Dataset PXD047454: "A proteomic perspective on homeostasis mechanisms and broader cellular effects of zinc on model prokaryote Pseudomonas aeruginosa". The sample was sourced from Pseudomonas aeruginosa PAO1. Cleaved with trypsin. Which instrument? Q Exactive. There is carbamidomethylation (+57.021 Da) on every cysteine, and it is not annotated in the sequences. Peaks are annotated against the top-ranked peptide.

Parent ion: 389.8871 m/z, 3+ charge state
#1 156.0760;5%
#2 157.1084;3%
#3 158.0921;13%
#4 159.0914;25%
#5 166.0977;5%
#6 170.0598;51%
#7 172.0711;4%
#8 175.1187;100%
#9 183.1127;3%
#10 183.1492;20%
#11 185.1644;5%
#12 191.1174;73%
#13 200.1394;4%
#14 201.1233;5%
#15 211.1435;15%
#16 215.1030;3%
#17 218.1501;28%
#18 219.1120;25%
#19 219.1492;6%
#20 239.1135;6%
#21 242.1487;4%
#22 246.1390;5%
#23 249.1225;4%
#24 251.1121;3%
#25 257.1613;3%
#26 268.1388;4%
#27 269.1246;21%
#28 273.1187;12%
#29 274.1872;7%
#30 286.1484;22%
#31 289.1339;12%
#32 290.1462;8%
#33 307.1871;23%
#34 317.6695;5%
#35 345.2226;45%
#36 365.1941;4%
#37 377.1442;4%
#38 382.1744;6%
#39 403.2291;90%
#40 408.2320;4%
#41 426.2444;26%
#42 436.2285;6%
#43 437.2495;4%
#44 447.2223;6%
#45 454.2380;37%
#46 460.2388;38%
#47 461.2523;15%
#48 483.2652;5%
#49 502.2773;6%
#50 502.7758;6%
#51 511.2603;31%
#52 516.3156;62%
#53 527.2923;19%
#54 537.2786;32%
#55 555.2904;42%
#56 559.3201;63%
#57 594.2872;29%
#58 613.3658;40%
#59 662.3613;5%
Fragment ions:
175.12	y1
290.15	y2
403.23	y3
516.32	y4
613.37	y5
307.19	y5++
286.15	b2
454.24	b4
555.29	b5
157.11	y1-H2O
158.09	y1-NH3
273.12	y2-NH3
268.14	b2-H2O
269.12	b2-NH3
365.19	b3-H2O
436.23	b4-H2O
219.11	b4-NH3++
537.28	b5-H2O
317.67	b6-H2O++
426.24	a4
527.29	a5
183.15	internal-PL-CO
211.14	internal-PL
Candidate peptides:
1. ERPATPLLDR (99%)
Modifications: none
Error: -1.1 ppm
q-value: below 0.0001
Source protein: 1-deoxy-D-xylulose-5-phosphate synthase (dxs, Q9KGU7)
Position in protein: 11-20
Order not fixed by the main ion series: E1-R2, P3-A4